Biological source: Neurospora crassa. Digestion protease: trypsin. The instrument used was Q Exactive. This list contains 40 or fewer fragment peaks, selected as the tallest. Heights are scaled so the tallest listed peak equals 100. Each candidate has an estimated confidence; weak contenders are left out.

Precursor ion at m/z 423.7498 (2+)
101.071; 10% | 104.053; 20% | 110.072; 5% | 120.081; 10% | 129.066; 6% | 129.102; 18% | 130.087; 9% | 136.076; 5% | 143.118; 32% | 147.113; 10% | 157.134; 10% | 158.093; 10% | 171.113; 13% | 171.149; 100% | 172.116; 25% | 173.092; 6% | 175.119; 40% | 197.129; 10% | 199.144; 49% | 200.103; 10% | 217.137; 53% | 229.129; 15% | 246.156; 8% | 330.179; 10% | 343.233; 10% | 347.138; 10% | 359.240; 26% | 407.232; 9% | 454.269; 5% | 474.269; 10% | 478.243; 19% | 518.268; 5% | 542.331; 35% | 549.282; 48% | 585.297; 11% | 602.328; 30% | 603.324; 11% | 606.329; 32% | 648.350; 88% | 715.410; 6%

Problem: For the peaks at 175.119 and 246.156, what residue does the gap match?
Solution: Taking the difference yields 71.037, in agreement with alanine (A), residue mass 71.037.

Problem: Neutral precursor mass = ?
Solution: Neutral mass = 2 × (m/z − 1.00728) = 845.485 Da.

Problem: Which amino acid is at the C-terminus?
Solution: R = arginine.

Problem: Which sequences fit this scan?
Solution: {"VVVAMTAR": "90%"}

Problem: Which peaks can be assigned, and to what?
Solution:
imm. M 104.053
int VA-CO 143.118
y1-NH3 158.093
int VA 171.113
a2 171.149
int TA 173.092
y1 175.119
b2 199.144
y2-NH3 229.129
y2 246.156
y3-NH3 330.179
y4 478.243
y5 549.282
y6 648.350